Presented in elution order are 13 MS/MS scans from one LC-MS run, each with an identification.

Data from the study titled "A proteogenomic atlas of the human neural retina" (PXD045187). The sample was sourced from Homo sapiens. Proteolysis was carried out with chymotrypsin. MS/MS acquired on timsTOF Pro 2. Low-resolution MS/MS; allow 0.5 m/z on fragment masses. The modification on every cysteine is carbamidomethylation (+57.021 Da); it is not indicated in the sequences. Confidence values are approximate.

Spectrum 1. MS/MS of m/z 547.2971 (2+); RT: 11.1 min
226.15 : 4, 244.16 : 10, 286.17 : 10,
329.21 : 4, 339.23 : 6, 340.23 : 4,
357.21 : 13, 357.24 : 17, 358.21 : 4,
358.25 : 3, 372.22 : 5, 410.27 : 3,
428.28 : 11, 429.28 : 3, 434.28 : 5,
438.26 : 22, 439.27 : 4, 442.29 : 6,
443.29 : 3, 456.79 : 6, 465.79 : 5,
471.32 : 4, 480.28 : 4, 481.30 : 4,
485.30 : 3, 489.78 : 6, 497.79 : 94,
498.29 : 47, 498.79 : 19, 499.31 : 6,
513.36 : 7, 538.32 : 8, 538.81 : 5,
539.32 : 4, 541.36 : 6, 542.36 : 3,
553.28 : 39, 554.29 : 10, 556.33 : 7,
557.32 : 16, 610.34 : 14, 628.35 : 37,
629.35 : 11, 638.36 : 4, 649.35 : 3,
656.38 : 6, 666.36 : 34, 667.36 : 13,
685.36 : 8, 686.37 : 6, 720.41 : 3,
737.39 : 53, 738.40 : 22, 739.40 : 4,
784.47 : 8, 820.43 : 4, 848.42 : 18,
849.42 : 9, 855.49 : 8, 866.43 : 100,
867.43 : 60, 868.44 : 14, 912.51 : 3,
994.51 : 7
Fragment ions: 438.26 is y4, 553.28 is y5, 666.36 is y6, 737.39 is y7, 866.43 is y8, 994.51 is y9, 497.79 is y9++, 357.24 is b3, 428.28 is b4, 541.36 is b5, 656.38 is b6, 784.47 is b7, 855.49 is b8, 912.51 is b9, 649.35 is y6-NH3, 720.41 is y7-NH3, 848.42 is y8-H2O, 339.23 is b3-H2O, 410.27 is b4-H2O, 638.36 is b6-H2O, 329.21 is a3, 513.36 is a5, 538.32 is p-H2O++, 358.21 is b3 iso1, 429.28 is b4 iso1, 439.27 is y4 iso1, 554.29 is y5 iso1, 667.36 is y6 iso1, 738.40 is y7 iso1, 867.43 is y8 iso1
First choice: VKEAIDKAGY
Certainty: 99%
Alternatives: none found
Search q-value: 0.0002
Organism: Homo sapiens

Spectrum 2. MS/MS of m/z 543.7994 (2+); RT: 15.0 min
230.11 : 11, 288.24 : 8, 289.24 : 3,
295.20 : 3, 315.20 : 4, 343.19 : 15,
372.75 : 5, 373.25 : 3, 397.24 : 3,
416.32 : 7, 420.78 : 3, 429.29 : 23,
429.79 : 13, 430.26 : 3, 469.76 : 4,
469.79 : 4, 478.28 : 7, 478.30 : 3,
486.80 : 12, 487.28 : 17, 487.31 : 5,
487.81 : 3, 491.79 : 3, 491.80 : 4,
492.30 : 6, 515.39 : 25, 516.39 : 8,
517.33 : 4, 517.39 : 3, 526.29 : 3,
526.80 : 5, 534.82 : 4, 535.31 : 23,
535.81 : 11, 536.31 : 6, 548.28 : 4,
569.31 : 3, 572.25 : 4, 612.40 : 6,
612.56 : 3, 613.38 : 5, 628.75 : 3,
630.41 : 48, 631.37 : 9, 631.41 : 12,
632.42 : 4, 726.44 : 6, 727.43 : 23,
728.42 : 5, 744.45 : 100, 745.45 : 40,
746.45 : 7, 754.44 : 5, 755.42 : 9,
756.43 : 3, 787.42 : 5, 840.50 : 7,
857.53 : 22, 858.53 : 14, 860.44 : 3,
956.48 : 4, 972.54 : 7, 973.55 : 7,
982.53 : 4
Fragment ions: 288.24 is y2, 416.32 is y3, 515.39 is y4, 630.41 is y5, 744.45 is y6, 372.75 is y6++, 857.53 is y7, 972.54 is y8, 486.80 is y8++, 230.11 is b2, 343.19 is b3, 572.25 is b5, 612.40 is y5-H2O, 726.44 is y6-H2O, 727.43 is y6-NH3, 840.50 is y7-NH3, 315.20 is a3, 429.29 is y7++ or a4, 516.39 is y4 iso1, 631.37 is y5 iso1, 728.42 is y6-NH3 iso1, 745.45 is y6 iso1, 858.53 is y7 iso1
First choice: NDINDVKRL
Certainty: 99%
Alternatives: none found
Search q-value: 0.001
Organism: Homo sapiens

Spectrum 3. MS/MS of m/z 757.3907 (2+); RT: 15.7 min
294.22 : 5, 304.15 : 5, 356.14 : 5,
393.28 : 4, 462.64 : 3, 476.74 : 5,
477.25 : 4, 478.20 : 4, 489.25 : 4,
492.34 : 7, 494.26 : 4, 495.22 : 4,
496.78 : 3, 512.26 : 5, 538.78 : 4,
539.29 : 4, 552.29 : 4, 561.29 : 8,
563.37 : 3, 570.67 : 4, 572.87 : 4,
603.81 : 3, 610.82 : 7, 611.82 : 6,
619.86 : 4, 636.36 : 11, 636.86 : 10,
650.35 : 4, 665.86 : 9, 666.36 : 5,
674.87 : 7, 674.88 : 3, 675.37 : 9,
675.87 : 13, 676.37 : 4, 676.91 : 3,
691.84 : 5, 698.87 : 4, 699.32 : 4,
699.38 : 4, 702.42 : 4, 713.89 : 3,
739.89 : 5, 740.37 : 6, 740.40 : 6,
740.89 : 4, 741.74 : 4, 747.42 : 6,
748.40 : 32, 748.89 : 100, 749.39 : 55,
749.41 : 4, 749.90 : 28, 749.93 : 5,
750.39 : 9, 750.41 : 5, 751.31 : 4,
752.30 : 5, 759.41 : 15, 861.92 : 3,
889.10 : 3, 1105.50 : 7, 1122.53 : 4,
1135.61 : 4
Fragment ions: 294.22 is y2, 393.28 is y3, 492.34 is y4, 563.37 is y5, 636.36 is y12++, 752.30 is b7, 477.25 is b4-H2O, 478.20 is b4-NH3, 665.86 is b13-H2O++, 748.40 is p-H2O++
First choice: QNHDAADKAAVVKF
Certainty: 99%
Alternatives: none found
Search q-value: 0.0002
Organism: Homo sapiens

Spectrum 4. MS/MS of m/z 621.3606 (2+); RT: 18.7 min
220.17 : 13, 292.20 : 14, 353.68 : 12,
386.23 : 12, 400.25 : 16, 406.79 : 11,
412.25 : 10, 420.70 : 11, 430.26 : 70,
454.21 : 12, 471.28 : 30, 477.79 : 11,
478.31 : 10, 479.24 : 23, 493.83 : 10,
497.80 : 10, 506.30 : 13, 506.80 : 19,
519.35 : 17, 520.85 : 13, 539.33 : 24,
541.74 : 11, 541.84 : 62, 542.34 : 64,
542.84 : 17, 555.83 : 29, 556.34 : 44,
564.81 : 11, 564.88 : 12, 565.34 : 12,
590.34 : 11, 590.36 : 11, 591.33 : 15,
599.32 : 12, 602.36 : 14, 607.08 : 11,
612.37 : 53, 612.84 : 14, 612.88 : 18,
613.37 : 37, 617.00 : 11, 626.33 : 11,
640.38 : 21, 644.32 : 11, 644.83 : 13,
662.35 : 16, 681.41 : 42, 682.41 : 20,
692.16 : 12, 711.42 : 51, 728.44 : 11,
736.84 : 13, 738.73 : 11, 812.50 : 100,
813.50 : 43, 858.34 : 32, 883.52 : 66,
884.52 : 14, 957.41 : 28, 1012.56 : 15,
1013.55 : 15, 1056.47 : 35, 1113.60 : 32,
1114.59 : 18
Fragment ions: 602.36 is y6, 812.50 is y8, 406.79 is y8++, 883.52 is y9, 1012.56 is y10, 1113.60 is y11, 430.26 is b4, 640.38 is b6, 711.42 is b7, 412.25 is b4-H2O, 612.37 is p-H2O++, 813.50 is y8 iso1, 884.52 is y9 iso1, 1114.59 is y11 iso1
First choice: KTEAPLAKDGVL
Certainty: 99%
Alternatives: none found
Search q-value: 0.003
Organism: Homo sapiens

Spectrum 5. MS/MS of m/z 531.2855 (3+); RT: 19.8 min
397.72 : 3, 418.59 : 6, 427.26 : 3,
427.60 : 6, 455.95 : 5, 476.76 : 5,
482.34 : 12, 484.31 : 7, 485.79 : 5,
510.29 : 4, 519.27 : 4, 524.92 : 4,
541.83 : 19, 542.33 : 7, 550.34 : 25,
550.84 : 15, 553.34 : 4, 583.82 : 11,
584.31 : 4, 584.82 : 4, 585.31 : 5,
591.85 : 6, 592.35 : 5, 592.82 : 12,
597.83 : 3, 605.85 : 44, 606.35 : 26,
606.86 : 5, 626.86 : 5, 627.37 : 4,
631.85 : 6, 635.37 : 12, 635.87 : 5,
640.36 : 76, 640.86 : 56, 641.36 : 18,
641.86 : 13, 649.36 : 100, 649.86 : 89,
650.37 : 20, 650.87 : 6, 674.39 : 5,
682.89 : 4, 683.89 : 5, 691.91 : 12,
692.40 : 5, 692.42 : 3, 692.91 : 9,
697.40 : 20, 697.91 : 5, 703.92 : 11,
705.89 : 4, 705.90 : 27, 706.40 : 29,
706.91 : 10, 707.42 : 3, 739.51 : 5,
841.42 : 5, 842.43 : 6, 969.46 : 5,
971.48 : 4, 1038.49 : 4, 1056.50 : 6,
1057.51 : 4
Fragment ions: 510.29 is y4, 541.83 is b10++, 605.85 is b11++, 649.36 is b12++, 705.90 is b13++, 640.36 is b12-H2O++
First choice: IKGGRIINDDQSLY
Certainty: 99%
Alternatives: none found
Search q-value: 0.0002
Organism: Homo sapiens

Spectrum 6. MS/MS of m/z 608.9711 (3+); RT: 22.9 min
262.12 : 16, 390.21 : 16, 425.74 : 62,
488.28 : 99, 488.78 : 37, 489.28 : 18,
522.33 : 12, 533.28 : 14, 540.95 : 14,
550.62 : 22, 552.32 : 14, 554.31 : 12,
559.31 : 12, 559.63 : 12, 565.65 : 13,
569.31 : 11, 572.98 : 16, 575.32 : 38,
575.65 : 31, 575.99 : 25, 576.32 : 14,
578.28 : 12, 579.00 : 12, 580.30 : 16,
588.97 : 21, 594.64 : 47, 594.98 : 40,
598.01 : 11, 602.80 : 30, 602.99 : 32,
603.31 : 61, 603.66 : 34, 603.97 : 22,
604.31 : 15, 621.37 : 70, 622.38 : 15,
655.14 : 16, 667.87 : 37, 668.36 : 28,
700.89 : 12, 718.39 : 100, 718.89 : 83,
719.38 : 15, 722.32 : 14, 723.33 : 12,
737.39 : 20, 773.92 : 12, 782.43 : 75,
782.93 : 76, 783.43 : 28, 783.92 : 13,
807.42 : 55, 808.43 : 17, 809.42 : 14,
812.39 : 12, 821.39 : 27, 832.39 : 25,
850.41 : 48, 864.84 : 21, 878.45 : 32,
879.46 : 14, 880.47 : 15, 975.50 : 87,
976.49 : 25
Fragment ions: 621.37 is y4, 807.42 is y6, 878.45 is y7, 975.50 is y8, 488.28 is y8++, 552.32 is y9++, 667.87 is y12++, 718.39 is y13++, 782.43 is y14++, 575.32 is y15+++, 262.12 is b2, 390.21 is b3, 578.28 is b5, 722.32 is b7, 850.41 is b8, 425.74 is b8++, 602.80 is b12++, 737.39 is b14++, 832.39 is b8-H2O, 821.39 is b15-H2O++, 622.38 is y4 iso1, 808.43 is y6 iso1, 879.46 is y7 iso1, 976.49 is y8 iso1
First choice: TCKTSGSKPAADIRWF
Certainty: 99%
Alternatives: none found
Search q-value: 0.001
Organism: Homo sapiens

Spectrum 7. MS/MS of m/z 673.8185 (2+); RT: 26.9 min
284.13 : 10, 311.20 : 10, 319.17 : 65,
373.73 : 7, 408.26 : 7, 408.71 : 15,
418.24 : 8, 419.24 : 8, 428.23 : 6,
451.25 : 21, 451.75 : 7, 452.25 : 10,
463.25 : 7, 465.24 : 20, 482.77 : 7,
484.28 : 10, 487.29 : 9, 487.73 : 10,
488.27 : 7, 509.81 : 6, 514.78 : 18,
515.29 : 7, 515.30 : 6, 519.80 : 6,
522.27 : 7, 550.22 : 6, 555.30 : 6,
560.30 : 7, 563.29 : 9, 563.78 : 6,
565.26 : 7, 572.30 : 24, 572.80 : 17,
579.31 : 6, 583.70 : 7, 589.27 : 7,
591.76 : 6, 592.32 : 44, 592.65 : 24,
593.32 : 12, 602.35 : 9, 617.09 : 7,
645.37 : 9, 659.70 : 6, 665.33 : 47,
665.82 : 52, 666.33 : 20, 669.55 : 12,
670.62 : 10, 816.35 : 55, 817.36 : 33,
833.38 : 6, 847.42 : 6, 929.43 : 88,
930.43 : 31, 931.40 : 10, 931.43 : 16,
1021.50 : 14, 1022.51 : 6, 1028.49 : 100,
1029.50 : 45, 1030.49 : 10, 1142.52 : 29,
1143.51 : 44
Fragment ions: 319.17 is y2, 418.24 is y3, 515.29 is b5, 816.35 is b8, 408.71 is b8++, 929.43 is b9, 465.24 is b9++, 1028.49 is b10, 514.78 is b10++, 1142.52 is b11, 487.29 is a5, 817.36 is b8 iso1, 930.43 is b9 iso1, 1029.50 is b10 iso1
First choice: TAGREADDIVNW
Certainty: 90%
Alternatives: none found
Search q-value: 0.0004
Organism: Homo sapiens

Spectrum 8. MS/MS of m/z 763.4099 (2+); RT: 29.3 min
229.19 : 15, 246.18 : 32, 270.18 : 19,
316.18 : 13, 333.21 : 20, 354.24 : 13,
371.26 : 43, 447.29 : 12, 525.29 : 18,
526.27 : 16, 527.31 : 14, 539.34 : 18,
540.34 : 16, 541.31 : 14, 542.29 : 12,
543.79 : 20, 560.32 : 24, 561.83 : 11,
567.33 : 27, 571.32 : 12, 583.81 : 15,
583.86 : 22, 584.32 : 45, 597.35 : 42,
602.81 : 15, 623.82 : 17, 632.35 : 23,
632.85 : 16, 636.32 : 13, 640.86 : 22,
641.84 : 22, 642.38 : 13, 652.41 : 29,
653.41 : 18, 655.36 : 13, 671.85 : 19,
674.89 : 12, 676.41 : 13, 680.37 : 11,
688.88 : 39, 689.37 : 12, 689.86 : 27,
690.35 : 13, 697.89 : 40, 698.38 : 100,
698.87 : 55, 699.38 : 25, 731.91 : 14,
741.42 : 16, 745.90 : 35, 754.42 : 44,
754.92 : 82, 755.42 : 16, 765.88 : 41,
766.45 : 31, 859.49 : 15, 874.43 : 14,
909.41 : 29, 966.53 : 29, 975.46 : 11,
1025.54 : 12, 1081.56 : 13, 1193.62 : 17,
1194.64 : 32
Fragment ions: 246.18 is y2, 333.21 is y3, 560.32 is y5, 874.43 is y8, 371.26 is b3, 539.34 is b5, 652.41 is b6, 766.45 is b7, 966.53 is b9, 1193.62 is b11, 597.35 is b11++, 316.18 is y3-NH3, 354.24 is b3-NH3, 697.89 is b13++ or y13-H2O++, 754.42 is p-H2O++
First choice: LKEPALNEANLSNL
Certainty: 99%
Alternatives: none found
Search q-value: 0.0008
Organism: Homo sapiens

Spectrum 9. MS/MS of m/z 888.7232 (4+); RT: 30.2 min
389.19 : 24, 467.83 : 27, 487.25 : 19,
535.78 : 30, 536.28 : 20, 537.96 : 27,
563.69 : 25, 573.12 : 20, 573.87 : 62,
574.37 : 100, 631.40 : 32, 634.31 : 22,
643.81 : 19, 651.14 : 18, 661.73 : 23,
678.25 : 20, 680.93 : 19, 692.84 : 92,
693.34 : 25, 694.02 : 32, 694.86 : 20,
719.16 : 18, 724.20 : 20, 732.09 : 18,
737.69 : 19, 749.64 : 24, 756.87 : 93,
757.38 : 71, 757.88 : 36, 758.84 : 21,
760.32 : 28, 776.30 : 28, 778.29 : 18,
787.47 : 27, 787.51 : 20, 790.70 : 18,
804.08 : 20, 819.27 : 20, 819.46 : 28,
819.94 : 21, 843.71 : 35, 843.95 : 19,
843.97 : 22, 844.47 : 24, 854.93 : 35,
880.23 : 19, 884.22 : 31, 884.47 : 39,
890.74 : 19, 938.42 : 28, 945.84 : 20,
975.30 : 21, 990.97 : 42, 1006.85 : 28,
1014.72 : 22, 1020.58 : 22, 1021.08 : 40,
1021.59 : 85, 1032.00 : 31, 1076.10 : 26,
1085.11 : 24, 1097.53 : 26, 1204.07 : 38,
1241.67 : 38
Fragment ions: 467.83 is y8++, 573.87 is y10++, 631.40 is y11++, 737.69 is y13++, 1021.08 is y19++, 1085.11 is y20++, 1241.67 is y23++, 719.16 is b6, 535.78 is b9++, 692.84 is b12++, 854.93 is b15++, 990.97 is b18++, 1204.07 is b22++, 680.93 is y12++ or y19+++, 756.87 is b13++ or y21+++, 884.47 is p-H2O++++
First choice: GNRDYIDHVSQVQPVDGVVLVDPDLVKGKKVY
Certainty: 90%
Alternatives: none found
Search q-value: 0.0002
Organism: Homo sapiens

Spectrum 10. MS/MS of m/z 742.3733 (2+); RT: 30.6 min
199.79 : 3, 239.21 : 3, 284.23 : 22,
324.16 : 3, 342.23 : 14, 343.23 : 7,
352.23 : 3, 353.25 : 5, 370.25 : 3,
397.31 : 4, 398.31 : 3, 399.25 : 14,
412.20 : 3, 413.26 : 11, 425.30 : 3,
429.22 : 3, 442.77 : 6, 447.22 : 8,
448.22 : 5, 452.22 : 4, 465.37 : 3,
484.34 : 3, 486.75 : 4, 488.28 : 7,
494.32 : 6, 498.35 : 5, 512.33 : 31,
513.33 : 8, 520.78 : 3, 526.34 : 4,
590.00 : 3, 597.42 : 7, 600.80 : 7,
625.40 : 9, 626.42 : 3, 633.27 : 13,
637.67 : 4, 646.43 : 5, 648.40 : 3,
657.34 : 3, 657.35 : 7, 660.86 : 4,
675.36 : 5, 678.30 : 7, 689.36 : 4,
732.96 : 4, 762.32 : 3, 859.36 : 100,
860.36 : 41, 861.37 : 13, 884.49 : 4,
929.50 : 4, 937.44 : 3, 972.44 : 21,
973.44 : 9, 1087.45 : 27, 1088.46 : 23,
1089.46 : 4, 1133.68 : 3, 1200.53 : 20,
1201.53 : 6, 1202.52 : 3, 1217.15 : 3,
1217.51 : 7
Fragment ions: 447.22 is y3, 633.27 is y5, 762.32 is y6, 859.36 is y7, 972.44 is y8, 486.75 is y8++, 1087.45 is y9, 1200.53 is y10, 600.80 is y10++, 657.35 is y11++, 284.23 is b3, 397.31 is b4, 512.33 is b5, 625.40 is b6, 429.22 is y3-H2O, 494.32 is b5-H2O, 484.34 is a5, 597.42 is a6, 513.33 is b5 iso1, 626.42 is b6 iso1, 860.36 is y7 iso1, 973.44 is y8 iso1, 1088.46 is y9 iso1, 1201.53 is y10 iso1
First choice: VAILDLPEGEHQY
Certainty: 99%
Alternatives: none found
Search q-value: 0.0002

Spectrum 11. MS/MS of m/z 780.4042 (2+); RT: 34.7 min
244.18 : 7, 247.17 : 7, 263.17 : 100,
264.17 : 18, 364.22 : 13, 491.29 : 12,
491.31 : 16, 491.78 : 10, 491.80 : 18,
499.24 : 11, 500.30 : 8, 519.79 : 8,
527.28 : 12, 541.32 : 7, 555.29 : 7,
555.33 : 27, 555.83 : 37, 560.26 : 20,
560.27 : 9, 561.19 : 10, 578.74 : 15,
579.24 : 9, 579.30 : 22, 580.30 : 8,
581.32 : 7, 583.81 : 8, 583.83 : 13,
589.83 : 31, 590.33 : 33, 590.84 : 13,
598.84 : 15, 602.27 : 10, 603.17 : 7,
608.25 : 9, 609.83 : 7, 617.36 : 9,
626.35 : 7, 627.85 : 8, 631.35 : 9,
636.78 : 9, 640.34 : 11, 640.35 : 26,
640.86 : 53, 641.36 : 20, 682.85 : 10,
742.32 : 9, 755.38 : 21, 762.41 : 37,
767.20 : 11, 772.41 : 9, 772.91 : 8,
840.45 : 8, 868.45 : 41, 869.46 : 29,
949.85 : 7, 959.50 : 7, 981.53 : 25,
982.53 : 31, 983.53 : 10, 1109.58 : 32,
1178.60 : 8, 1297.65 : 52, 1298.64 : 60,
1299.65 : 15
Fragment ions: 263.17 is y2, 364.22 is y3, 579.30 is y5, 244.18 is b2, 527.28 is b5, 640.35 is b6, 755.38 is b7, 868.45 is b8, 981.53 is b9, 491.31 is b9++, 1109.58 is b10, 555.33 is b10++, 598.84 is b11++, 1297.65 is b12, 1178.60 is b11-H2O, 499.24 is a5, 840.45 is a8, 580.30 is y5 iso1, 869.46 is b8 iso1
First choice: SRPADLDLIQSTPF
Certainty: 99%
Alternatives: none found
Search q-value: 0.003
Organism: Homo sapiens

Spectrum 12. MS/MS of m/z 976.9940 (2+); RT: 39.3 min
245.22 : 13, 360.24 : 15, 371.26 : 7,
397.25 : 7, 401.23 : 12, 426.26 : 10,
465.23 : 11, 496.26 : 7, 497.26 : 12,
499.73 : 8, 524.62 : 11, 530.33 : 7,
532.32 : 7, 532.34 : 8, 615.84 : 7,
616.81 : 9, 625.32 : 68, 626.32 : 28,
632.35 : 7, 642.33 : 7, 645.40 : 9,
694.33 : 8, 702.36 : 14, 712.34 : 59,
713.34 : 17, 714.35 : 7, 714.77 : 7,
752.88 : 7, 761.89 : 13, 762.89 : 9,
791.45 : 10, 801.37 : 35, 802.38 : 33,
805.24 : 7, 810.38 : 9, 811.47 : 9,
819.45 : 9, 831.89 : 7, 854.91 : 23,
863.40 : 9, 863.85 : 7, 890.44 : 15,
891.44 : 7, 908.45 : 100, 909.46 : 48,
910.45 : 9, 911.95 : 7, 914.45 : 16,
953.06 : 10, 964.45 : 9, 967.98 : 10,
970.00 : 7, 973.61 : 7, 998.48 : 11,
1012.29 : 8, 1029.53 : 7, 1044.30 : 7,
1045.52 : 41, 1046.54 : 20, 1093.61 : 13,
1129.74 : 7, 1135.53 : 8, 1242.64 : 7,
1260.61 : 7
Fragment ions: 245.22 is y2, 360.24 is y3, 532.34 is y5, 645.40 is y6, 819.45 is y8, 1045.52 is y10, 497.26 is b5, 625.32 is b7, 712.34 is b8, 908.45 is b10, 694.33 is b8-H2O, 791.45 is b9-H2O, 890.44 is b10-H2O, 967.98 is p-H2O++, 626.32 is b7 iso1, 713.34 is b8 iso1, 909.46 is b10 iso1, 1046.54 is y10 iso1
First choice: SSPPQGASPVPESSLTADLL
Certainty: 90%
Alternatives: none found
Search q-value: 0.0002
Organism: Homo sapiens

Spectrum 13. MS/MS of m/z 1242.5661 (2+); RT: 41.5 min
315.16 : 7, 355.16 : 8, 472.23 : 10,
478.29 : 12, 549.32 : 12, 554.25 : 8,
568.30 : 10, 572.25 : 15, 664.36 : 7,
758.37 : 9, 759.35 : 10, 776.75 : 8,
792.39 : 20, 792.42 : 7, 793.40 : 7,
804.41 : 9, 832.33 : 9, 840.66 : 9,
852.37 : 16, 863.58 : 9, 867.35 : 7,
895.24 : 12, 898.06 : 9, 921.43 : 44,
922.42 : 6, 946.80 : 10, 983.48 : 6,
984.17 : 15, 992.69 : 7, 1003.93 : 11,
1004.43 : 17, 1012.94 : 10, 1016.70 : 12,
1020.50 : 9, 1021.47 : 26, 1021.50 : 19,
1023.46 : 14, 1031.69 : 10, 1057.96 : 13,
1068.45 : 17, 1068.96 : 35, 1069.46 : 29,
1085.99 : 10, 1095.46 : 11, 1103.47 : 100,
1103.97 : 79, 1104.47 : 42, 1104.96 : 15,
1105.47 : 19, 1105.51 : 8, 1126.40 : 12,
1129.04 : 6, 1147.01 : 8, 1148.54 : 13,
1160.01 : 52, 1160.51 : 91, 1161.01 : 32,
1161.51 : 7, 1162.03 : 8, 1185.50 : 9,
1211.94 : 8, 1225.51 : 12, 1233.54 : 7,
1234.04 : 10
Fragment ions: 478.29 is y4, 549.32 is y5, 664.36 is y6, 792.39 is y7, 921.43 is y8, 1020.50 is y9, 1148.54 is y10, 568.30 is b5, 1021.47 is b10, 1003.93 is b19++, 1103.47 is b21++, 1160.51 is b22++, 1004.43 is b10-NH3, 1233.54 is p-H2O++, 922.42 is y8 iso1
First choice: (-17.03)-QANRDPDAGIDEAQVEQDAQALF
Certainty: 99%
Alternatives: none found
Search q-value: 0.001
Organism: Homo sapiens